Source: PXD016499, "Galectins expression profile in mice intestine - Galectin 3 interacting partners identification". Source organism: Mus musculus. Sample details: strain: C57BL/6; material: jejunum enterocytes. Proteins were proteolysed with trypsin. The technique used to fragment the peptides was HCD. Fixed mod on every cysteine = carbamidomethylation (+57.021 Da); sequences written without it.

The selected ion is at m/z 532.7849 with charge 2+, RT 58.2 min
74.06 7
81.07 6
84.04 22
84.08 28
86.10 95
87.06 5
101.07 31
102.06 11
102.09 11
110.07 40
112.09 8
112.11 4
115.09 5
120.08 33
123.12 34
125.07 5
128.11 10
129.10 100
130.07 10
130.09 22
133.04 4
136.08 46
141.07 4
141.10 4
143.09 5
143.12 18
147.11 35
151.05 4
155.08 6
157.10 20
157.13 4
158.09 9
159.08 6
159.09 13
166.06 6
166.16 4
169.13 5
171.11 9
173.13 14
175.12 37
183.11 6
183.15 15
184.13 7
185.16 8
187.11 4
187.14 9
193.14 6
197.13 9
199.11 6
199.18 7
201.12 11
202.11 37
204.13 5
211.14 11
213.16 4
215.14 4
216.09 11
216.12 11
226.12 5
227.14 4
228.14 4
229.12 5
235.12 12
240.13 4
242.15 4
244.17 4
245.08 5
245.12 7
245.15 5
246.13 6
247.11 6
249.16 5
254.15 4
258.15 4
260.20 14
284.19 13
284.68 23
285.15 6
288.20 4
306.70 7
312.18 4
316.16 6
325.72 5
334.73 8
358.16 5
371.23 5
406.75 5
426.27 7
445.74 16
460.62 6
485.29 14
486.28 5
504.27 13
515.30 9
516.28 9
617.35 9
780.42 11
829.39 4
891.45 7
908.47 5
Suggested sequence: GVQYLN[Deamidated]EIK
Conf.: 99%
Molecular formula: C48H77N11O16
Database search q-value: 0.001
Protein's organism: Mus musculus
Residues whose order the peaks leave open: G1-V2, N6-E7
Annotated peaks: 129.10 is a2 | 86.10 is imm L/I | 136.08 is imm Y | 147.11 is y1 | 101.07 is imm Q | 84.08 is imm K-17 | 130.09 is y1-17 | 84.04 is imm E-18 | 157.10 is b2 | 445.74 is y7-18^2+ | 260.20 is y2 | 504.27 is y4 | 780.42 is y6 | 102.06 is imm E | 617.35 is y5 | 891.45 is y7-17 | 285.15 is b3 | 358.16 is internal-LN[Deamidated]E | 908.47 is y7 | 371.23 is y3-18